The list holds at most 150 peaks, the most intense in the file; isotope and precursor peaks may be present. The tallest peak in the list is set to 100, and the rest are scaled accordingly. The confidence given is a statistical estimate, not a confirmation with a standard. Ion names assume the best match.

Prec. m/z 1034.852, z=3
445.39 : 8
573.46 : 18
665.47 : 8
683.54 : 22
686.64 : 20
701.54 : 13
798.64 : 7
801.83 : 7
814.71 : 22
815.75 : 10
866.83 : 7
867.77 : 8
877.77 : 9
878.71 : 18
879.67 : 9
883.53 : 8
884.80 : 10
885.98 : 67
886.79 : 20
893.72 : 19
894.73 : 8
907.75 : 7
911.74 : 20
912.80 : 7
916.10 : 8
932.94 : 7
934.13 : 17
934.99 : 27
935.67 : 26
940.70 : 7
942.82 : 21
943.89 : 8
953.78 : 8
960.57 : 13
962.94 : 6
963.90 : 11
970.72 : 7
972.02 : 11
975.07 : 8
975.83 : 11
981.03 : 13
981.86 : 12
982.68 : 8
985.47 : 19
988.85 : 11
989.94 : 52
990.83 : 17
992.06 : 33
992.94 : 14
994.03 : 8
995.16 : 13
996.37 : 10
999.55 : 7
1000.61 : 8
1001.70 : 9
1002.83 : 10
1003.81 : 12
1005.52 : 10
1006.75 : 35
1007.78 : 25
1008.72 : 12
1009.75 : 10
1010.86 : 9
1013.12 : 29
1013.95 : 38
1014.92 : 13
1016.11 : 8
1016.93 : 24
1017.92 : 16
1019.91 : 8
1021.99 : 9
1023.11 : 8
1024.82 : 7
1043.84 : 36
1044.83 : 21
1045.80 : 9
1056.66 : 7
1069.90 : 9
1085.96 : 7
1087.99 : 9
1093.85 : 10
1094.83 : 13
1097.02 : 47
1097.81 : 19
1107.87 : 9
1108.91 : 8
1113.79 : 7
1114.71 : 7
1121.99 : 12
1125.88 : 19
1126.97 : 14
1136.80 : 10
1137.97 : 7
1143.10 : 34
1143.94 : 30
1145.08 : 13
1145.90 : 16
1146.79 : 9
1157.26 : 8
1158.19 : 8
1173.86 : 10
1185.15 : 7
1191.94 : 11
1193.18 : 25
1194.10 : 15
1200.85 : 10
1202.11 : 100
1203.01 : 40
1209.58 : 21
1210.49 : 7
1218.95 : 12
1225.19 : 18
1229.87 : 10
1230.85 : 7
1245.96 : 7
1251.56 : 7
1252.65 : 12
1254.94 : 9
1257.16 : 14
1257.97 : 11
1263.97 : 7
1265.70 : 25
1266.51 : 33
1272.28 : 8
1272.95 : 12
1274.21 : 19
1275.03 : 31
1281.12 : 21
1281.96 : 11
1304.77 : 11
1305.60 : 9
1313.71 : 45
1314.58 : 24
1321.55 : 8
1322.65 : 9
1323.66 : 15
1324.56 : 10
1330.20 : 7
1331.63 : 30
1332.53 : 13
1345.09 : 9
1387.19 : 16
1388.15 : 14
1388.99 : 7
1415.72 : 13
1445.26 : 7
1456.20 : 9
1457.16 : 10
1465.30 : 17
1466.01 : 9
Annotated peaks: [(445.39, "y4+"), (573.46, "y5+ +Q"), (686.64, "y6+ +L"), (814.71, "y7+ +Q"), (942.82, "y8+ +Q"), (1043.84, "y9+ +T"), (1143.10, "y10+ +V"), (1229.87, "y11+ +S"), (1345.09, "y12+ +D"), (801.83, "y14++ +QE"), (916.10, "y16++ +DN"), (989.94, "y17++ +F"), (1097.02, "y19++ +LT"), (1281.12, "y23++"), (1331.63, "y24++ +T"), (701.54, "b8+"), (798.64, "b9+ +P"), (911.74, "b10+ +I"), (1024.82, "b11+ +L"), (1272.95, "b13+ +TF"), (1209.58, "b23++"), (683.54, "b8-H2O+"), (893.72, "b10-H2O+"), (1006.75, "b11-H2O+"), (894.73, "b10-H2O+ M+1"), (912.80, "b10+ M+1"), (943.89, "y8+ M+1"), (1007.78, "b11-H2O+ M+1"), (1044.83, "y9+ M+1"), (1143.94, "y10+ M+1"), (1230.85, "y11+ M+1")]
Possible identities:
1. GSPSLTGTPILTFDNQEDSVTQQLQNGVR (confidence 0.99)
Modified residues: none | Chemical formula: C131H212N38O49 | Theoretical neutral mass: 3101.5265 Da | Backbone bonds with an ion: 18 of 28 | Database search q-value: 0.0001 | Measured neutral mass: 3101.534 Da | Stretches of unproven order: G1-L5, G7-T8, D14-N15, Q16-E17, N26-R29

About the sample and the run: Taxonomy: Selaginella moellendorffii. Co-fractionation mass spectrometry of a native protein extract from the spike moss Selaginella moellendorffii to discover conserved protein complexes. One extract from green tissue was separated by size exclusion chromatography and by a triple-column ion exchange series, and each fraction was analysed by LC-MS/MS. Sample conditions: run type: fraction series; material: green tissue; extract: native protein extract, size exclusion chromatography; fraction: SEC fraction 26. The protease here was trypsin. Instrument: Orbitrap Fusion Lumos. Expect fragment mass errors of up to 0.5 m/z.